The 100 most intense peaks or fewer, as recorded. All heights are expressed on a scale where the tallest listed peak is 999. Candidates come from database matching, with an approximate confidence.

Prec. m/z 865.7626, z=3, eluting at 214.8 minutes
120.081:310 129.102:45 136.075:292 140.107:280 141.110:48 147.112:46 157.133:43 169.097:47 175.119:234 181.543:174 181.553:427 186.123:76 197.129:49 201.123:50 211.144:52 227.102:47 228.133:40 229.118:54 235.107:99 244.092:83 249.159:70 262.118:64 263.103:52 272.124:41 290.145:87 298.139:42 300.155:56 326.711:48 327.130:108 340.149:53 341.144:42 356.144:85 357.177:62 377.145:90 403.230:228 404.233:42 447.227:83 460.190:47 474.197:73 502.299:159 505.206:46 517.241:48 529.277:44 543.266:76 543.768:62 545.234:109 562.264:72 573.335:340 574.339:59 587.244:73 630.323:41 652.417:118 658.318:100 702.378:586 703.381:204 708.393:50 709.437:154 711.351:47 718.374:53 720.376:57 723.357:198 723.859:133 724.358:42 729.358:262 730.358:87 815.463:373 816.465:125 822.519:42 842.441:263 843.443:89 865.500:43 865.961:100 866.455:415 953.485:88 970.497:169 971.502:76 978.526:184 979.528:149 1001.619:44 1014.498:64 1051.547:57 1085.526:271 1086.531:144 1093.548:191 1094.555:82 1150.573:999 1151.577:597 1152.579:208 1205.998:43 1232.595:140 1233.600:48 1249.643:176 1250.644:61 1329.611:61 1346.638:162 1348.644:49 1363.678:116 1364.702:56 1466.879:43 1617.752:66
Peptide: APNDFK(+56.03)LQDFNVGDYIEAVLDR
Confidence in the match: very likely
Molecular formula: C117H175N29O38; Calculated mass: 2594.2653 Da; Precursor mass error: +0.3 ppm; Explained intensity: 73%; Order taken from the database: A1-P2, N3-F5
Peaks accounted for:
  1150.57 y10
  1151.58 y10 13C
  702.38 y6
  815.46 y7
  573.34 y5
  120.08 imm F
  136.08 imm Y
  1085.53 b9
  842.44 b7
  729.36 b6
  175.12 y1
  403.23 y3
  1152.58 y10 13C2
  703.38 y6 13C
  723.36 b12 2+
  1093.55 y9
  978.53 y8
  1249.64 y11
  970.50 b8
  1346.64 b11
  502.30 y4
  979.53 y8 13C
  1086.53 b9 13C
  1232.60 b10
  723.86 b12 2+ 13C
  816.47 y7 13C
  1363.68 y12
  545.23 b5
  327.13 int(PND)
  658.32 int(PNDFK(+56.03))
  235.11 int(DF-CO)
  377.15 int(NDF)
  843.44 b7 13C
  290.15 y2
  730.36 b6 13C
  447.23 int(DFK(+56.03))
  244.09 int(QD)
  1094.56 y9 13C
  543.27 b9 2+
  971.50 b8 13C
  474.20 int(PNDF)
  1617.75 b14
  262.12 int(FN)
  357.18 int(LQD)
  543.77 b9 2+ 13C
  1329.61 b11-NH3
  1250.64 y11 13C
  574.34 y5 13C
  300.16 int(EAV)
  229.12 int(LD)
  263.10 int(DF)
  201.12 int(LD-CO)
  517.24 a5
  1233.60 b10 13C
  169.10 b2
  711.35 b6-H2O
  505.21 int(QDFN)
  404.23 y3 13C
  724.36 b12 2+ 13C2
  272.12 int(VGD)

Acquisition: Organisms in this study: Escherichia coli and Homo sapiens. Proteins were proteolysed with trypsin. Instrument: Orbitrap Eclipse, HCD.